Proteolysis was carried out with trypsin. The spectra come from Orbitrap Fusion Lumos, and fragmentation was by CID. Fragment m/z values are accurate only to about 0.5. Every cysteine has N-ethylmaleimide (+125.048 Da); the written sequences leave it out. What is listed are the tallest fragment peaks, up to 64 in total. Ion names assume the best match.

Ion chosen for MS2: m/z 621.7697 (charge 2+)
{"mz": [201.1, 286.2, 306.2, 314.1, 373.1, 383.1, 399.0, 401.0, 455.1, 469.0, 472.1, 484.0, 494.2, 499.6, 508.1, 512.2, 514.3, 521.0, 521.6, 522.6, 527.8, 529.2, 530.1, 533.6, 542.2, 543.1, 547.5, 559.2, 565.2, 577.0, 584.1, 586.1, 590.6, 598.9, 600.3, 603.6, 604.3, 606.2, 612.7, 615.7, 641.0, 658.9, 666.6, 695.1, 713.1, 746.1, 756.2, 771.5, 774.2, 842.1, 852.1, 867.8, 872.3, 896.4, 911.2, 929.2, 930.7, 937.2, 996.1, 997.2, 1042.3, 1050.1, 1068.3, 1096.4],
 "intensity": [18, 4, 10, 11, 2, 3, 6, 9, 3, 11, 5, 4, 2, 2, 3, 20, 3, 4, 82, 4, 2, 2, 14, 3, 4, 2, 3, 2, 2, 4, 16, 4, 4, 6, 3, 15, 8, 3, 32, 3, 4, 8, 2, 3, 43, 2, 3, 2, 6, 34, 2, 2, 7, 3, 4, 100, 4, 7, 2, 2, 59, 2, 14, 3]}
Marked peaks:
b2 201.1
a3 286.2
y2 306.2
b3 314.1
a4 373.1
b4-18 383.1
b4 401.0
y3 469.0
b5-18 512.2
y8^2 521.6
b5 530.1
y4 584.1
precursor-18^2 612.7
b6-18 641.0
b6 658.9
y5-18 695.1
y5 713.1
b7-18 756.2
b7 774.2
y6 842.1
y7-18 911.2
y7 929.2
b8 937.2
y8 1042.3
b9 1068.3
Interpretation: AEISEEDYMR 0.99
Elemental formula: C51H79N13O21S
Monoisotopic mass: 1241.5234 Da
Mass error: +1.1 ppm
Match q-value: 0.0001
Neutral mass: 1241.525 Da